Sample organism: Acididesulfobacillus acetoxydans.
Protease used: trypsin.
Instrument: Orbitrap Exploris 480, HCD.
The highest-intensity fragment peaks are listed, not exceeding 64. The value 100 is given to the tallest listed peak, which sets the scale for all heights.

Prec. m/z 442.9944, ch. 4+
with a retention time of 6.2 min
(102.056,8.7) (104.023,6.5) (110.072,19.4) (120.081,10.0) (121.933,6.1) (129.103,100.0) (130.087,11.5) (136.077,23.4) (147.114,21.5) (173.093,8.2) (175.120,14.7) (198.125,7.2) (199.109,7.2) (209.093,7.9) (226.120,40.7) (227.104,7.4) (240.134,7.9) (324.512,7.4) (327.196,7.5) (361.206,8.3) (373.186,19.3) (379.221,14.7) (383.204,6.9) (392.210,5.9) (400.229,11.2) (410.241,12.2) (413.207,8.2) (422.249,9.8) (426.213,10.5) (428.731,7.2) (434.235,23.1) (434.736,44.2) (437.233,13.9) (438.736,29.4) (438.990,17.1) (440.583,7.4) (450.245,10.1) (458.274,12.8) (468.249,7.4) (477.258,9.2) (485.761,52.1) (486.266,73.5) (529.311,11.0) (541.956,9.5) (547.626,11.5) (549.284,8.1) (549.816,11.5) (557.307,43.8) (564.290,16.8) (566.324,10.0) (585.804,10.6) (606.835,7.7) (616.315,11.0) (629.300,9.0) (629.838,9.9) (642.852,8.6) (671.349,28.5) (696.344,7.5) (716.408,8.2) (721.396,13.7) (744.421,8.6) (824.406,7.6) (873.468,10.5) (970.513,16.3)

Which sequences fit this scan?
RESLANKPEKGHFQK
Conf.: confident
Also possible: none

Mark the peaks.
102.056 is E immonium | 110.072 is H immonium | 120.081 is F immonium | 129.103 is y(1)-H2O | 130.087 is y(1)-NH3 | 147.114 is y(1) | 199.109 is internal PE-CO | 209.093 is internal PE-H2O | 227.104 is internal PE | 373.186 is b(3) | 400.229 is b(7)^2 | 422.249 is y(3) | 437.233 is y(7)^2 | 438.736 is precursor-NH3^4 | 438.990 is precursor-NH3^4 13C | 458.274 is a(4) | 468.249 is b(4)-H2O | 477.258 is y(8)-NH3^2 | 485.761 is y(8)^2 | 486.266 is b(4) | 529.311 is a(5) | 549.284 is internal PEKGH | 549.816 is y(9)^2 | 557.307 is b(5) | 606.835 is y(10)^2 | 616.315 is y(5) | 671.349 is b(6) | 744.421 is y(6) | 873.468 is y(7) | 970.513 is y(8)

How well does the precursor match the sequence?
The calculated m/z comes out at 442.9918, for an error of +5.9 ppm.

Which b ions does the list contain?
b3, b4, b5, b6 and b7.

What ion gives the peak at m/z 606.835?
What appears at m/z 606.835 is y(10)^2, namely the last 10 residues (NKPEKGHFQK), charge 2+.